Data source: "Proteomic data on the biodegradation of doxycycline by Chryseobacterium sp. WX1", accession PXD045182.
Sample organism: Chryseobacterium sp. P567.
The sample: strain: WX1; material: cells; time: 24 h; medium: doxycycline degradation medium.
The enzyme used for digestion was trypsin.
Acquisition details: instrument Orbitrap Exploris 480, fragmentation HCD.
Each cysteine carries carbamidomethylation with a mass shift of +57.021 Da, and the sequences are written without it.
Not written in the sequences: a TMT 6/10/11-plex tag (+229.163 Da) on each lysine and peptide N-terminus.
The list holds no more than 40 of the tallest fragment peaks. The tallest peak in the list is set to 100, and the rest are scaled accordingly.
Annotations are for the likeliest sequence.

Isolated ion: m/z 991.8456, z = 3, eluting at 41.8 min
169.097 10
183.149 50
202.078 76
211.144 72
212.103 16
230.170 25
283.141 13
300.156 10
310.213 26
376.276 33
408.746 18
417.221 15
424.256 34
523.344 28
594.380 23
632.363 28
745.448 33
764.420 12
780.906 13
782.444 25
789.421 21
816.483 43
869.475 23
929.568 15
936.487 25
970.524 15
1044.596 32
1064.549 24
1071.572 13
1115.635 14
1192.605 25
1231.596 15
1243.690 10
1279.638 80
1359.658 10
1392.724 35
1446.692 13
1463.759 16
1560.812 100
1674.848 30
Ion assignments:
b6 816.483
y1 376.276
b5 745.448
b8 1044.596
y2 523.344
b4 632.363
y5 782.444
tag ion 230.170
y6 869.475
y3 594.380
b7 929.568
y9 1231.596
y7 970.524
b9 1115.635
y12 1446.692
y8 1071.572
b10 1243.690
int. ALD 300.156
y11 1359.658
Candidates, best first:
  TIGMIALDAQGNLSGACTTSGMAFK, probability 0.99
Mods: only the fixed ones | Monoisotopic mass: 2972.5175 Da | Explained intensity: 36% | Backbone bonds with an ion: 17 of 24